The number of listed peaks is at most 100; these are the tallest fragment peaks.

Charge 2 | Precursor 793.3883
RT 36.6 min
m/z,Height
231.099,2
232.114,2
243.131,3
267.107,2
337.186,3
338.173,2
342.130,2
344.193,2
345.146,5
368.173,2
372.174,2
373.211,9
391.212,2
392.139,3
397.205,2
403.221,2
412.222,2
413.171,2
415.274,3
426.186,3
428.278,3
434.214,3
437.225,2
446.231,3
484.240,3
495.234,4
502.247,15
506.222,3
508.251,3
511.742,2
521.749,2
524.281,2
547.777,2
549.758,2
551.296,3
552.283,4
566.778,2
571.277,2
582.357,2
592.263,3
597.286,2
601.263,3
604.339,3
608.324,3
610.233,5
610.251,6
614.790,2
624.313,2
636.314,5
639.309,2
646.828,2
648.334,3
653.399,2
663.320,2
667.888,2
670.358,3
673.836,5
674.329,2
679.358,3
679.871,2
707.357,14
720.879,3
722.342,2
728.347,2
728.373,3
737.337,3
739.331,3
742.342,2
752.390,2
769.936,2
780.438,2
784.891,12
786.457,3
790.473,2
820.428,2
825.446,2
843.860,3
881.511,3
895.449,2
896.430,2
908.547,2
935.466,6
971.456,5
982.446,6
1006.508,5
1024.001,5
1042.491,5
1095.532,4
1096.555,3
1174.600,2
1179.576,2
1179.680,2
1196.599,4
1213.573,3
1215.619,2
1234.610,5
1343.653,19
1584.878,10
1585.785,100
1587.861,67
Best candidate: IEFTLDDLHEPEK [99%]
Modifications: none; Elemental formula: C71H108N16O25; Precursor error: -3.2 ppm; Bond coverage: 9 of 12; Protein: site-specific DNA-methyltransferase (adenine-specific) (CCNA_00869, A0A0H3C6H9); Organism: Caulobacter vibrioides; Observed mass: 1584.762 Da; Order not shown by the fragments: I1-E2, P11-K13
Fragment annotation: b2 at 243.131, y3 at 373.211, y7^2+ at 434.214, y4-H2O at 484.240, y4 at 502.247, b5 at 604.339, y5 at 639.309, y11-H2O^2+ at 663.320, y12-NH3^2+ at 728.347, y6 at 752.390, prec-NH3^2+ at 784.891, y8 at 982.446, y9 at 1095.532, y10-NH3 at 1179.576, y10 at 1196.599, b10 at 1213.573, y11 at 1343.653

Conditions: The sample was obtained from Caulobacter vibrioides NA1000. The sample: strain: NA1000; material: whole cells. enzyme=trypsin. The experiment used timsTOF Pro as its mass spectrometer.